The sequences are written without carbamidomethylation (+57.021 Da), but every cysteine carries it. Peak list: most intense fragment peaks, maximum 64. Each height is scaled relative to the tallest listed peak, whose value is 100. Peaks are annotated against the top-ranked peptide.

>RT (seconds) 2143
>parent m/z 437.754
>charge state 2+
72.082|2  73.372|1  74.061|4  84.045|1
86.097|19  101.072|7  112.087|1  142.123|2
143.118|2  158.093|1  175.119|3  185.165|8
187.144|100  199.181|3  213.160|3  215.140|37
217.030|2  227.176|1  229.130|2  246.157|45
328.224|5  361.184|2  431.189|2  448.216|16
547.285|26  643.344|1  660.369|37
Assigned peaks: 175.12: y1 +R, 246.16: y2 +A, 361.18: y3 +D, 448.22: y4 +S, 547.29: y5 +V, 660.37: y6 +L, 215.14: b2 +TL, 328.22: b3 +L, 158.09: y1-NH3, 229.13: y2-NH3, 431.19: y4-NH3, 643.34: y6-NH3, 74.06: a1, 187.14: a2, 185.17: LV-CO internal, 199.18: LL-CO internal, 213.16: LV internal, 227.18: LL internal, 72.08: imm. V, 86.10: imm. L/I, 112.09: imm. R-NH3
Putative peptide: TLLVSDAR
Confidence: 99%
PTMs: none; Explained intensity: 96%; Protein match: Small ribosomal subunit protein uS9 (rps9, Q6LXM5); Species: Methanococcus maripaludis

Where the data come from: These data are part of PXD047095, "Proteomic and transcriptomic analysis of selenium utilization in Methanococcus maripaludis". Source species: Methanococcus maripaludis. The sample: strain: JJ (DSM 2067); genome: CP026606; material: cells; medium: McSe medium. The proteins had been digested by trypsin. Instrument: Q Exactive; fragmentation: HCD.